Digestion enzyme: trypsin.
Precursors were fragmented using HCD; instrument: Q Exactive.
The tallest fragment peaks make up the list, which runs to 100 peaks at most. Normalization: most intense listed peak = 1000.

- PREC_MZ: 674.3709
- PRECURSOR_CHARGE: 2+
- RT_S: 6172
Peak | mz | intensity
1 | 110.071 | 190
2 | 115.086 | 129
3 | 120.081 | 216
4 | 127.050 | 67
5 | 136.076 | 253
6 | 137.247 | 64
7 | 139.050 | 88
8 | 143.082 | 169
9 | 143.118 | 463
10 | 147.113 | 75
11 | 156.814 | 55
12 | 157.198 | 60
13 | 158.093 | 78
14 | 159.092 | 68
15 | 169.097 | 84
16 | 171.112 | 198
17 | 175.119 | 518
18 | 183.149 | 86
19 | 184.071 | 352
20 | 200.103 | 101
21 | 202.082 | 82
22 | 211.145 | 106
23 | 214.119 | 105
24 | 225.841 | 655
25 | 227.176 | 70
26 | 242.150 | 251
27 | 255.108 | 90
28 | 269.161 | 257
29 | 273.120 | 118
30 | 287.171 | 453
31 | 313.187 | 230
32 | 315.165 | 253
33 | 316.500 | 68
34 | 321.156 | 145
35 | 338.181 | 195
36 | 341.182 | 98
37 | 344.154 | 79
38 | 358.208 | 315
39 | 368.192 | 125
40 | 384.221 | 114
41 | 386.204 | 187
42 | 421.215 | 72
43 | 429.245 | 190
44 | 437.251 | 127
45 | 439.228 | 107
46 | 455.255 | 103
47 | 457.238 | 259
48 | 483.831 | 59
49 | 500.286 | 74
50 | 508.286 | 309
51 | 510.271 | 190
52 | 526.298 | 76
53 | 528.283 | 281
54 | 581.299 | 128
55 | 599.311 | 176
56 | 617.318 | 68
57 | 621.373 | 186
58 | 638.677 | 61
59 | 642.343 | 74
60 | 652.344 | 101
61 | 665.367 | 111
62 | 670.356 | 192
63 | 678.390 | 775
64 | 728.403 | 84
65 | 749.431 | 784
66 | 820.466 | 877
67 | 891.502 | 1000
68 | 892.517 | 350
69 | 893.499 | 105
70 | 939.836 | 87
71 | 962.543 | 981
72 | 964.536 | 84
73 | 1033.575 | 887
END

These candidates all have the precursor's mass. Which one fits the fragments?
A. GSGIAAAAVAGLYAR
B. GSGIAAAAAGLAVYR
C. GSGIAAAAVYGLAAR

B.

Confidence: 0.99
Assignments:
175.119: y1
338.181: y2
437.251: y3
508.286: y4
621.373: y5
678.390: y6
749.431: y7
820.466: y8
891.502: y9
962.543: y10
1033.575: y11
202.082: b3
315.165: b4
386.204: b5
457.238: b6
528.283: b7
599.311: b8
670.356: b9
158.093: y1-NH3
321.156: y2-NH3
127.050: b2-H2O
184.071: b3-H2O
368.192: b5-H2O
439.228: b6-H2O
510.271: b7-H2O
581.299: b8-H2O
652.344: b9-H2O
287.171: a4
358.208: a5
429.245: a6
665.367: prec-H2O^2
115.086: int AA-CO
143.082: int AA
143.118: int GI-CO
171.112: int GI
200.103: int AAG
214.119: int AAA
242.150: int GIA
313.187: int GIAA
136.076: immonium Y